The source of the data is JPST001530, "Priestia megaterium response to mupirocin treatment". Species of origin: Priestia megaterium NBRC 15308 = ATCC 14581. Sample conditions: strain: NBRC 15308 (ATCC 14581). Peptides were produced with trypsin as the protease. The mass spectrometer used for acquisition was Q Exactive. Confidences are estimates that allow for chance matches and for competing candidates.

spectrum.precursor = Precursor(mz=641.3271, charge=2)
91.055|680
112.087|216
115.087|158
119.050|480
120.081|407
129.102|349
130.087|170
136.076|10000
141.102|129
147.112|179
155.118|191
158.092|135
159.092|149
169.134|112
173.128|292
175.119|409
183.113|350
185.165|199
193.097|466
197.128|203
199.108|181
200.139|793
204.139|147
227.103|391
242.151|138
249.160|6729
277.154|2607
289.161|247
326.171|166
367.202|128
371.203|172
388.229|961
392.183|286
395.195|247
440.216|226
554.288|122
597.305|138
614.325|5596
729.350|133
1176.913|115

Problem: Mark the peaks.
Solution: 112.087 -> immonium R-NH3, 136.076 -> immonium Y, 158.092 -> y(1)-NH3, 175.119 -> y(1), 199.108 -> int. PE-CO, 227.103 -> int. PE, 249.160 -> a(2), 277.154 -> b(2), 289.161 -> y(3), 326.171 -> int. LDP, 371.203 -> y(4)-NH3, 388.229 -> y(4), 392.183 -> int. YLD, 440.216 -> b(3), 614.325 -> y(6), 729.350 -> y(7)

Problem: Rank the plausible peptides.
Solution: YLYLDPEVGGR
Probability correct: 99%

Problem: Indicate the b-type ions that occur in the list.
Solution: b2 and b3.

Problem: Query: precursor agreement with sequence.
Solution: Error -0.4 ppm vs. calculated m/z 641.3273.